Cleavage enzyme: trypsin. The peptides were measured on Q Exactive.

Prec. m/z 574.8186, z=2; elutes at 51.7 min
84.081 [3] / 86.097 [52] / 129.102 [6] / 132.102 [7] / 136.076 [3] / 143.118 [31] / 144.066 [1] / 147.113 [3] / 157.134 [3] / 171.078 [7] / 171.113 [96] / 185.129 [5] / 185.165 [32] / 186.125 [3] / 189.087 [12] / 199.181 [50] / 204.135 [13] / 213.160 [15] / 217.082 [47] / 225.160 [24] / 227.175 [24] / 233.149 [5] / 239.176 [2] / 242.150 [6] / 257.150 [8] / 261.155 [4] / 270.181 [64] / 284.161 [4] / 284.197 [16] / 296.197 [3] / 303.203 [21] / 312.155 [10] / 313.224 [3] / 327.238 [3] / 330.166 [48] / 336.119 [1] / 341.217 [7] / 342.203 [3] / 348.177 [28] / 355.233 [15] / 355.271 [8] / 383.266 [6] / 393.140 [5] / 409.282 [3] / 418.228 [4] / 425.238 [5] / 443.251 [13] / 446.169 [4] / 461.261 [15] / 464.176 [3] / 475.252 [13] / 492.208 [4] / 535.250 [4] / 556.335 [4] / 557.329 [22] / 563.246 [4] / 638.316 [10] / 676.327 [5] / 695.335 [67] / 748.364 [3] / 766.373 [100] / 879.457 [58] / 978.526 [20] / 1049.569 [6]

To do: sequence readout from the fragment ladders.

The 2+ precursor at m/z 574.8186 corresponds to a neutral mass of 1147.623 Da.

Series: y; read from: C-terminus; start: water plus a proton (19.018):
y1 147.113: +128.095 = K
y2 204.135: +57.022 = G
y3 303.203: +99.068 = V
y4 418.228: +115.025 = D
y5 475.252: +57.024 = G
y6 638.316: +163.064 = Y
y7 695.335: +57.019 = G
y8 766.373: +71.038 = A
y9 879.457: +113.084 = L/I
y10 978.526: +99.069 = V
y11 1049.569: +71.043 = A
From the end of the y ladder to the whole peptide (MH+): 99.06 = V

The b ions, taken from the N-terminus, build up from a proton (1.007):
b2 171.113: +170.106 = a gap consistent with A + V, or G + L/I
b3 270.181: +99.068 = V
b4 383.266: +113.085 = L/I

The matched sequence, VAVIAGYGDVGK, has a theoretical mass of 1147.624 Da. The masses do not tell L from I, so that choice is not read from the ladders.

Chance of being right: 99%
Annotation:
  84.081 imm(K-NH3)
  86.097 imm(L/I)
  129.102 y1-H2O
  136.076 imm(Y)
  143.118 a2
  147.113 y1
  157.134 int IA-CO
  171.113 b2
  185.129 int IA
  185.165 int VI-CO
  186.125 y2-H2O
  204.135 y2
  213.160 int VI
  242.150 int IAG
  270.181 b3
  284.197 int AVI
  303.203 y3
  336.119 int YGD
  341.217 int VIAG
  355.233 int AVIA
  355.271 a4
  383.266 b4
  393.140 int GYGD
  418.228 y4
  475.252 y5
  638.316 y6
  695.335 y7
  748.364 y8-H2O
  766.373 y8
  879.457 y9
  978.526 y10
  1049.569 y11